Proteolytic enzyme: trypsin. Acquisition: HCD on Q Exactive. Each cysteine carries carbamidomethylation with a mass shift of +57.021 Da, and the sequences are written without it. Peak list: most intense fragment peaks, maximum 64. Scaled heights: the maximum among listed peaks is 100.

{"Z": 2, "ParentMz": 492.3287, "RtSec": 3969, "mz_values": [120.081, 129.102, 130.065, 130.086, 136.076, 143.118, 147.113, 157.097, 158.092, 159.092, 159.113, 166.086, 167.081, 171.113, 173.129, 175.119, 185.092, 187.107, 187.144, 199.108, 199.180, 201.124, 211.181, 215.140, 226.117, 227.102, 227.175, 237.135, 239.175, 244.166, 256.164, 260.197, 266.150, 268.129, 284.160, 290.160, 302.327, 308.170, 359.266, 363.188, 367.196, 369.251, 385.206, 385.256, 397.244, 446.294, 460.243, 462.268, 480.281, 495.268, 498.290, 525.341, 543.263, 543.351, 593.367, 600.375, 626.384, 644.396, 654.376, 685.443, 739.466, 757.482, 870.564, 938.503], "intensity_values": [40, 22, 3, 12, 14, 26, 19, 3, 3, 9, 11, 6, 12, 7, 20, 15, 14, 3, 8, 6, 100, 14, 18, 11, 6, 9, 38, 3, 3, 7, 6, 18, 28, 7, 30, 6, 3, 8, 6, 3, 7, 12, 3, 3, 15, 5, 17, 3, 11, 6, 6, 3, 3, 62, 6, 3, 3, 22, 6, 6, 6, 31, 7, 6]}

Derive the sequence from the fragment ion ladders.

Since the precursor at m/z 492.3287 has charge 2+, its neutral mass is 982.643 Da.

For the y series, read from the C-terminus and start from water plus a proton (19.018):
y1 147.113: +128.095 = K
y2 260.197: +113.084 = L/I
y3 359.266: +99.069 = V
y4 446.294: +87.028 = S
y5 543.351: +97.057 = P
y6 644.396: +101.045 = T
y7 757.482: +113.086 = L/I
y8 870.564: +113.082 = L/I
Interval from the last y ion to the full peptide (MH+): 113.09 = L/I

Match = LLLTPSVLK, mass (calc.) = 982.643 Da. The mass differences alone cannot distinguish L from I.

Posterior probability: 0.99
Marked peaks: {"y1": 147.11, "y2": 260.20, "y3": 359.27, "y4": 446.29, "y5": 543.35, "y6": 644.40, "y7": 757.48, "y8": 870.56, "b2": 227.18, "y1-H2O": 129.10, "y1-NH3": 130.09, "y4-NH3++": 215.14, "y5-H2O": 525.34, "y6-H2O": 626.38, "y7-H2O": 739.47, "a2": 199.18, "internal PS-CO": 157.10, "internal SV-CO": 159.11, "internal PS-H2O": 167.08, "internal TP-CO": 171.11, "internal PS": 185.09, "internal SV": 187.11, "internal TP": 199.11, "internal PSV-H2O": 266.15, "internal PSV": 284.16, "internal TPSV": 385.21, "internal PSVL": 397.24}